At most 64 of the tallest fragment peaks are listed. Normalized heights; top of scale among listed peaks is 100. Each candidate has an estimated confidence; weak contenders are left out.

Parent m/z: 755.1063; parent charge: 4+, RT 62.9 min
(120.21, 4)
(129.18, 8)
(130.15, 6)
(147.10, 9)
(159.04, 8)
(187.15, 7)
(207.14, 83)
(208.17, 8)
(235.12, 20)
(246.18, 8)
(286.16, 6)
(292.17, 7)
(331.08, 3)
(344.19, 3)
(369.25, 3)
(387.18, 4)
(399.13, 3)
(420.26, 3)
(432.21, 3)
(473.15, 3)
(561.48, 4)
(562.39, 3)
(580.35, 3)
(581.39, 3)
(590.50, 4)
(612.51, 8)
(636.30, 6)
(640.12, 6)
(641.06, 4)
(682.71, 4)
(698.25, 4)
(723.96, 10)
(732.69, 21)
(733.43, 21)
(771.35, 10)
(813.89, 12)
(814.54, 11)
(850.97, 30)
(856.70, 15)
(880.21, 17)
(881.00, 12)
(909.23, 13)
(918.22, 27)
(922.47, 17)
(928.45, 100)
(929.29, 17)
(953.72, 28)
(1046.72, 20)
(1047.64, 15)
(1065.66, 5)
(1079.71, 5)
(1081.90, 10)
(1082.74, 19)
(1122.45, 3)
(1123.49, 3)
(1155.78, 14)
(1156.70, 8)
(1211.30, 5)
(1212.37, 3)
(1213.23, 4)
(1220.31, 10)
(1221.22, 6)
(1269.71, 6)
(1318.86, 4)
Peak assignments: 147.10 = y1 +K, 246.18 = y2 +V, 918.22 = y16²⁺, 612.51 = y16³⁺, 953.72 = y17²⁺ +A, 1046.72 = y18²⁺ +W, 698.25 = y18³⁺, 1081.90 = y19²⁺ +A, 1155.78 = y20²⁺ +F, 856.70 = y22³⁺ +QE, 880.21 = y23³⁺ +A, 928.45 = y25³⁺ +GS, 235.12 = b2 +SF, 292.17 = b3 +G, 129.18 = y1-H2O, 432.21 = b5-H2O, 207.14 = a2, 813.89 = y21³⁺ or b22-H2O³⁺, 909.23 = y24³⁺ or y16-H2O²⁺, 1220.31 = y21²⁺ or b22-H2O²⁺, 120.21 = imm. F, 159.04 = imm. W
Assignment: SFGSAQEFAWAHDSSEYAIRESNSIVK with an M+1 precursor - tentative, 55%; alternatively SFGSAQ[Deamidated]EFAWAHDSSEYAIRESNSIVK - speculative, 20%; alternatively SFGSAQEFAWAHDSSEYAIRESN[Deamidated]SIVK - speculative, 5%
Source protein: Coatomer subunit beta' (Copb2, O55029)

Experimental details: Sample organism: Mus musculus. Experimental condition: strain: TX1072 female embryonic stem cell line or derived clone; material: embryonic stem cell nuclear extract; extract: anti-FLAG immunoprecipitation, on-bead digest. Enzyme: trypsin. Acquisition details: instrument Orbitrap Fusion, fragmentation HCD. Fragment masses are of low resolution, good to about 0.5 m/z.